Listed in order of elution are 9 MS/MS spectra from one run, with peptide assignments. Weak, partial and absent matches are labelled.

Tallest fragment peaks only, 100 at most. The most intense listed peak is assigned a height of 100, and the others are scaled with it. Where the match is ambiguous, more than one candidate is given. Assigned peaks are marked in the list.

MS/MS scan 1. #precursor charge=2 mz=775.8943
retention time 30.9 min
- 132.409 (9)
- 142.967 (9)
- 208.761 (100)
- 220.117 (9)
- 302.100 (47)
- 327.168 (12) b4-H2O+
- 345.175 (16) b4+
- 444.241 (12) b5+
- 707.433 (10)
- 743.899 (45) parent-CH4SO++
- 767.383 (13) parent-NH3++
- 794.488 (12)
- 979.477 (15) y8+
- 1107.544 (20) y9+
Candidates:
  SGSIVQTTM(ox)RPTEK [weak]

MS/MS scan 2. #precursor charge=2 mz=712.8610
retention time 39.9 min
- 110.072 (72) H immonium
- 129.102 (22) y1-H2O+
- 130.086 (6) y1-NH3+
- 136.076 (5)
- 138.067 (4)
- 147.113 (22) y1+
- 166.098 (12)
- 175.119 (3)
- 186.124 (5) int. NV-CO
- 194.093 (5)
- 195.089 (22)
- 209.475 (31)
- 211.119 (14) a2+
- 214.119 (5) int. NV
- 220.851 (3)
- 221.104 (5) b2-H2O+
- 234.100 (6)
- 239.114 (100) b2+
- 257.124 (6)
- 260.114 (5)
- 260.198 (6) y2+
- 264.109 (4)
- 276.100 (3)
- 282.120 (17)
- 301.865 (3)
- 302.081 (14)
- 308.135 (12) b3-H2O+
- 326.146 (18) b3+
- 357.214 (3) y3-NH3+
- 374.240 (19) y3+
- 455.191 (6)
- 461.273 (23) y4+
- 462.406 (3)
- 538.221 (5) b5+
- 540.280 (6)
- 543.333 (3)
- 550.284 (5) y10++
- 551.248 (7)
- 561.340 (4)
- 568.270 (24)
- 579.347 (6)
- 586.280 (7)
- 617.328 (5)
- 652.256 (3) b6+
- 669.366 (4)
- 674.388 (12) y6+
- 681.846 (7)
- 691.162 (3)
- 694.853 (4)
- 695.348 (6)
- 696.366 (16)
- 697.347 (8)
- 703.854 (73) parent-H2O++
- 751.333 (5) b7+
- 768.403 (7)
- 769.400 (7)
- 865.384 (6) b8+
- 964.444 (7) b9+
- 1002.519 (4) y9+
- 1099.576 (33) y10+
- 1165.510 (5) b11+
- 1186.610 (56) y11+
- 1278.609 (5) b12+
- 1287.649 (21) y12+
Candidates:
  HTSPDNVNVSNLK [very strong]
Elemental formula: C59H97N19O22 | Mass error: +1.3 ppm | Backbone bonds with an ion: 12 of 12

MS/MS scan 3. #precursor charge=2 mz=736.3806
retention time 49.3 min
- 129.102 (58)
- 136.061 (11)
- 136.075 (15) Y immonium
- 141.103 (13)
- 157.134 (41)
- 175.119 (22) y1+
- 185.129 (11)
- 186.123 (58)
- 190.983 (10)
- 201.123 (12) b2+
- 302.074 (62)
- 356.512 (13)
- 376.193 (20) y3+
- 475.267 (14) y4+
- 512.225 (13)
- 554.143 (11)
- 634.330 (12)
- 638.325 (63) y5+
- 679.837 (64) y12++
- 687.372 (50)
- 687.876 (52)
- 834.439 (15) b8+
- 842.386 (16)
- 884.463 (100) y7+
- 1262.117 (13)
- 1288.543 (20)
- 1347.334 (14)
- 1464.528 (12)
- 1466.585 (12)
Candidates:
  ISSDGKFVYVSNR [very strong]
Elemental formula: C65H102N18O21 | Mass error: -0.0 ppm | Backbone bonds with an ion: 7 of 12

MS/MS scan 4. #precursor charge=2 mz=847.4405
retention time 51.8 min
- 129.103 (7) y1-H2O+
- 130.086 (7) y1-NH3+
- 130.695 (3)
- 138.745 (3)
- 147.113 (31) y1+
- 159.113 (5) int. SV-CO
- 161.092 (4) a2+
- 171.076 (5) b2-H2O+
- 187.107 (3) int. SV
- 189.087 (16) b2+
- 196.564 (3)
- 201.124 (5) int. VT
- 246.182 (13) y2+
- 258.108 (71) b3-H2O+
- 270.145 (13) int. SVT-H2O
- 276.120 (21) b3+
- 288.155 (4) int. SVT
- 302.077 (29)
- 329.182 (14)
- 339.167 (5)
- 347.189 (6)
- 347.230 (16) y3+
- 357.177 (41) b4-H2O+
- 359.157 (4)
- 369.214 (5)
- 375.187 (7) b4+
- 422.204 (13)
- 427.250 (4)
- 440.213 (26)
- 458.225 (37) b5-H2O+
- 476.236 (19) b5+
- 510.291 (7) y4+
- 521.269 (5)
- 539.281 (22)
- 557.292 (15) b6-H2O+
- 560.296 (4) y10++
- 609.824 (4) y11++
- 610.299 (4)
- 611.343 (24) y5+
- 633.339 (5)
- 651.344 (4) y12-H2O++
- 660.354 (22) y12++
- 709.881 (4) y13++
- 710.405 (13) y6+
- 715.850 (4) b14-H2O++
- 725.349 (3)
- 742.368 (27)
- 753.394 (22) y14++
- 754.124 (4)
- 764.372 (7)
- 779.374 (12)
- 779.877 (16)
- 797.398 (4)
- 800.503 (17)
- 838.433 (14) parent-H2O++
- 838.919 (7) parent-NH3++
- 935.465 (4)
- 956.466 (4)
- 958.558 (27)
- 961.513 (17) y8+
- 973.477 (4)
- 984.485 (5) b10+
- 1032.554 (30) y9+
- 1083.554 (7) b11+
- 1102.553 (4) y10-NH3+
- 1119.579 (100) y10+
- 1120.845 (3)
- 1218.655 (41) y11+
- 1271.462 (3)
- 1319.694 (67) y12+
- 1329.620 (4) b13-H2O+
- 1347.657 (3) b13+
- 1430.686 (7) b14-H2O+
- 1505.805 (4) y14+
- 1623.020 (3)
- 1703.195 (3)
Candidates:
  TSSVTVSANHVTYTVK [very strong]
Elemental formula: C73H120N20O26 | Mass error: -1.1 ppm | Backbone bonds with an ion: 13 of 15

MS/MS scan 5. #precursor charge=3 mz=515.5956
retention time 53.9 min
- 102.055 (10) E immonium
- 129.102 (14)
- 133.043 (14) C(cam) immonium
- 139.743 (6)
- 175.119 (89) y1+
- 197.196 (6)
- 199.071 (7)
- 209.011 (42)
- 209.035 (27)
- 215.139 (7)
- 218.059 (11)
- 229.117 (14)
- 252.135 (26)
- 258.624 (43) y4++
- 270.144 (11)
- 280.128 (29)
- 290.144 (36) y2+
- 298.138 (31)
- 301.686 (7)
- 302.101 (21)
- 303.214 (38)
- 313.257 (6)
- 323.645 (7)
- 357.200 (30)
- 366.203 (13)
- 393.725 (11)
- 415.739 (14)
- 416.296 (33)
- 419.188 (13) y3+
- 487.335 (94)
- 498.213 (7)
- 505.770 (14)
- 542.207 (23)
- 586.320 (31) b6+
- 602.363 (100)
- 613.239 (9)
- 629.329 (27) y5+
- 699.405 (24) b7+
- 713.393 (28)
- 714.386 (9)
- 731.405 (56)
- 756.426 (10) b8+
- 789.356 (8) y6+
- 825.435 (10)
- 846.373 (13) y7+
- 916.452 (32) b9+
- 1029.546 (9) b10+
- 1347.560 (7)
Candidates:
  KISEAGIGC(cam)IPEDR [very strong]
Elemental formula: C64H109N19O23S | Mass error: -1.0 ppm | Backbone bonds with an ion: 8 of 13

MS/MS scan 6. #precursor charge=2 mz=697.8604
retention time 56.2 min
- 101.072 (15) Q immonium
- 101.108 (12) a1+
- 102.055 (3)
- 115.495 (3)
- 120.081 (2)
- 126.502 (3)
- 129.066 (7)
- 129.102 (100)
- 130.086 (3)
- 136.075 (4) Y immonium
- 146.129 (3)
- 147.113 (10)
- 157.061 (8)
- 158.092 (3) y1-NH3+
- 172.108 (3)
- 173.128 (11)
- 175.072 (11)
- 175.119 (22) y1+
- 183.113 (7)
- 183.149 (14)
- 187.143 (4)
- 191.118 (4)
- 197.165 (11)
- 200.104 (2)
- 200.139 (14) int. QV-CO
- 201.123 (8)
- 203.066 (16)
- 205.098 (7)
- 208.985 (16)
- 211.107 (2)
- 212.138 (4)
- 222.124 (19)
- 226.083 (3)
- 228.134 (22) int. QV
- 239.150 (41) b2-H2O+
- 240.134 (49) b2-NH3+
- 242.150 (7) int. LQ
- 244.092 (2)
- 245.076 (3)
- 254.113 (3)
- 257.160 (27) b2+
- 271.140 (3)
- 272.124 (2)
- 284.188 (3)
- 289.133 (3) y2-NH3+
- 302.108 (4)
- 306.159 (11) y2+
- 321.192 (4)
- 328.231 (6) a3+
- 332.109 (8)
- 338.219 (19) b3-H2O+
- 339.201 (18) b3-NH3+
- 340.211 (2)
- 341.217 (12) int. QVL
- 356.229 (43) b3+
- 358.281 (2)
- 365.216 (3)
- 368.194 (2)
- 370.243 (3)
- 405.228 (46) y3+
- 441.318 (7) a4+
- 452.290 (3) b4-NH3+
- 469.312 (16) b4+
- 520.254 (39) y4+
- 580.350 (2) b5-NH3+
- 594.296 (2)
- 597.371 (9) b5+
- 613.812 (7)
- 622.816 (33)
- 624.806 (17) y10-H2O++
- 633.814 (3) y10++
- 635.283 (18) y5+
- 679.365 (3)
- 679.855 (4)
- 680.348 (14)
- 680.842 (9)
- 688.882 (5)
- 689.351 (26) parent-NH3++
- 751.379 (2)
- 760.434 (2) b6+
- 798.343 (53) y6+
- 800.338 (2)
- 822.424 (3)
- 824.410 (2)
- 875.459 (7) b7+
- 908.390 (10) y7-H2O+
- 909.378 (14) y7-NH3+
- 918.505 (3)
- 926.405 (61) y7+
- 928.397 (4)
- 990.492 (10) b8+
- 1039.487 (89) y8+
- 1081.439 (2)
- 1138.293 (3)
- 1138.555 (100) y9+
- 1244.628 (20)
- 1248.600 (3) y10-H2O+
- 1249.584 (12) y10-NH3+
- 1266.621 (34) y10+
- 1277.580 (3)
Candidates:
  KQVLQYDDVMR [very strong]
Elemental formula: C60H99N17O19S | Mass error: +2.8 ppm | Backbone bonds with an ion: 10 of 10

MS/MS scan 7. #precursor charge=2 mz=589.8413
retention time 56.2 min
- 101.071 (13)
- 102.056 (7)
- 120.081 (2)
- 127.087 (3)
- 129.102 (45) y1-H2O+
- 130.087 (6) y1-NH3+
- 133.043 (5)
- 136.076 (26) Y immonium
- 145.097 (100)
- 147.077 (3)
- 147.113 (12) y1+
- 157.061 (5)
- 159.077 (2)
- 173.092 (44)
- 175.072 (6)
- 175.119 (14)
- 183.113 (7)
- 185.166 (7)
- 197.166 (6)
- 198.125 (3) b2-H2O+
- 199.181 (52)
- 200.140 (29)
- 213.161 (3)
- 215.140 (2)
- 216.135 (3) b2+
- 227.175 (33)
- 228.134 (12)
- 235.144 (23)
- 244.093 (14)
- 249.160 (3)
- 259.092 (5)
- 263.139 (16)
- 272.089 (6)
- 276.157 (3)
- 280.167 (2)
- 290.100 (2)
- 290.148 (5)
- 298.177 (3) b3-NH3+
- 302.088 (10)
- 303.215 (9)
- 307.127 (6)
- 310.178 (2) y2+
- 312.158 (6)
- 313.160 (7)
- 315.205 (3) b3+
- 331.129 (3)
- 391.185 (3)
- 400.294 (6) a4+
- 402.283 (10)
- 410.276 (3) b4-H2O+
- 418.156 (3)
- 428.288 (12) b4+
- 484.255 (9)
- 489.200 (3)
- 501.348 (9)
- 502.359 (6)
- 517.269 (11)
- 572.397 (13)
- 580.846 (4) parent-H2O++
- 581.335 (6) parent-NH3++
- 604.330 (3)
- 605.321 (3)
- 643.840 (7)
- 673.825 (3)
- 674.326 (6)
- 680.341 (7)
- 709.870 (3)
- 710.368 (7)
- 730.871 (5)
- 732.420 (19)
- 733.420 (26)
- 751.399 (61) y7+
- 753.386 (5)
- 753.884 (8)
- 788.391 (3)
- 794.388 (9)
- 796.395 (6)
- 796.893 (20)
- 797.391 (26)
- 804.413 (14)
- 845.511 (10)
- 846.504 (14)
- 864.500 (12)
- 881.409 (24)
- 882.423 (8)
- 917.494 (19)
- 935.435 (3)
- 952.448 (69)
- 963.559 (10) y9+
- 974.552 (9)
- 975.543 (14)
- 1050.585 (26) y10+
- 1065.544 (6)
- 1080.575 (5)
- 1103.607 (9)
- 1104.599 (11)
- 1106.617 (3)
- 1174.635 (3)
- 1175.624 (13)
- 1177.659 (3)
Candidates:
  KSVLPGISSYK [very strong]
Elemental formula: C54H91N13O16 | Mass error: -2.2 ppm | Backbone bonds with an ion: 6 of 10
Further peaks fit a co-eluting peptide: LLASNYNIDR [z=2] - 175.119 y1+, 227.175 b2+, 290.148 y2+, 680.341 y5+, 794.388 y6+, 881.409 y7+, 952.448 y8+, 1065.544 y9+

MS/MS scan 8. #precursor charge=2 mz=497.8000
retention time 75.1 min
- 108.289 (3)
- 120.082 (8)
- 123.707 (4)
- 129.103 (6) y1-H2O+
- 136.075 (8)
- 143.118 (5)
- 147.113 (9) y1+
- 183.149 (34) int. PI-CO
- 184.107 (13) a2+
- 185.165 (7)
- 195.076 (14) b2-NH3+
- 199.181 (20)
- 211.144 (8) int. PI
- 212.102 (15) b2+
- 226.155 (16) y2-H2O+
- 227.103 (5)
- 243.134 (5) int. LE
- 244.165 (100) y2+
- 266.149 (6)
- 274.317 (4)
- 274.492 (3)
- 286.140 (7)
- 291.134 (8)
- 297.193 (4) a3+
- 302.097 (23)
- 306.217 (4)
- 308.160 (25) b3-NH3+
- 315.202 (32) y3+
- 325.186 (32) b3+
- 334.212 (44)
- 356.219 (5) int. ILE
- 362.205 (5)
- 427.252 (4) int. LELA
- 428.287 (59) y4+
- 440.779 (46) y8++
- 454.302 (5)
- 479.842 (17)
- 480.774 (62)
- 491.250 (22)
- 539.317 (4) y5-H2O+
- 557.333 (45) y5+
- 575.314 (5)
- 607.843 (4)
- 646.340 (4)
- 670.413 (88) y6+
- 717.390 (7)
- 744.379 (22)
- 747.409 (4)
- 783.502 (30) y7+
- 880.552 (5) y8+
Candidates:
  NPILELAPK [very strong]
Elemental formula: C46H79N11O13 | Mass error: -0.4 ppm | Backbone bonds with an ion: 8 of 8

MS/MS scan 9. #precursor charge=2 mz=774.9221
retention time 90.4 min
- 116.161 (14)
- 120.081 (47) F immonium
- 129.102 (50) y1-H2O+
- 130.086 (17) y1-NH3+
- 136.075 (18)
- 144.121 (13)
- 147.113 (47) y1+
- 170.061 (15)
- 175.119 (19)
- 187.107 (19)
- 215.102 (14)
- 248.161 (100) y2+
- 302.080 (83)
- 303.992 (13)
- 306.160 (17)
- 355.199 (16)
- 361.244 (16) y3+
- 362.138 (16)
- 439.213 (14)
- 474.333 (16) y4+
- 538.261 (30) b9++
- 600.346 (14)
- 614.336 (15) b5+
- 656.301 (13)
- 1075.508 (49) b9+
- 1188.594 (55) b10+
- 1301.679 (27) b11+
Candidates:
  TNRIENFAELLTK [strong]
Elemental formula: C68H113N19O22 | Mass error: -0.7 ppm | Backbone bonds with an ion: 5 of 12

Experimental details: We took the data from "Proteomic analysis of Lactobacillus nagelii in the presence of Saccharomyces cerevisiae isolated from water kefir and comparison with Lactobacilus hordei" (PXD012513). Recorded for this sample: organism: Liquorilactobacillus hordei; strain: TMW 1.1822; material: whole culture cells; treatment: none (single culture); time: 10 hour; medium: water kefir medium. enzyme=trypsin. Which instrument and fragmentation? Q Exactive HF and HCD.